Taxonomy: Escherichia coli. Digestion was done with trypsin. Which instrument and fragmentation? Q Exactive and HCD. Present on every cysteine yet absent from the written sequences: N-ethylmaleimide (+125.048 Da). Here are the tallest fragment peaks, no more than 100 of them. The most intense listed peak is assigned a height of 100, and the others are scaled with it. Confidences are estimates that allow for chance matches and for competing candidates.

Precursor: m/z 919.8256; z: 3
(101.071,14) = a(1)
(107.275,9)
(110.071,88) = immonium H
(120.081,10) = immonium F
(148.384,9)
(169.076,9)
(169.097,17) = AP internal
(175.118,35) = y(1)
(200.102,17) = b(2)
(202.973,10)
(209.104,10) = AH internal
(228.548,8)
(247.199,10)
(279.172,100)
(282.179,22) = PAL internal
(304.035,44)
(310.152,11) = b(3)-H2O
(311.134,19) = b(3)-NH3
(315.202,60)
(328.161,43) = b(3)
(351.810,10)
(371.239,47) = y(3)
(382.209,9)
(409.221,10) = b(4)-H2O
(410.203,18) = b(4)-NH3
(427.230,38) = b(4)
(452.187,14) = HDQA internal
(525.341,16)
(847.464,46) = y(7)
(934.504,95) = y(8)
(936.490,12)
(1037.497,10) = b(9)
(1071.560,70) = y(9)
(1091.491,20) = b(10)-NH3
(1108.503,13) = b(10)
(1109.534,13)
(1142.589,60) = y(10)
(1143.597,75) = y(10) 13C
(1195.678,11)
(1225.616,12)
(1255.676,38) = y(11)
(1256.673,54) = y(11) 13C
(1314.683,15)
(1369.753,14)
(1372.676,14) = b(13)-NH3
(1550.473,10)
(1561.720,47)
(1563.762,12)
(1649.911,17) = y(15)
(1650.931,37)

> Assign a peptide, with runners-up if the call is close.
QAQVVMHDQAPALIIAHSTVFEPVR [secure]

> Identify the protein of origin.
Dipeptide-binding protein (dppA, P23847), residues 489 to 513.

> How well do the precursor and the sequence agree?
The theoretical m/z is 919.8217, which gives an error of +4.3 ppm.

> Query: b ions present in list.
b2, b3, b4, b9 and b10.

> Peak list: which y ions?
y1, y3, y7, y8, y9, y10, y11 and y15.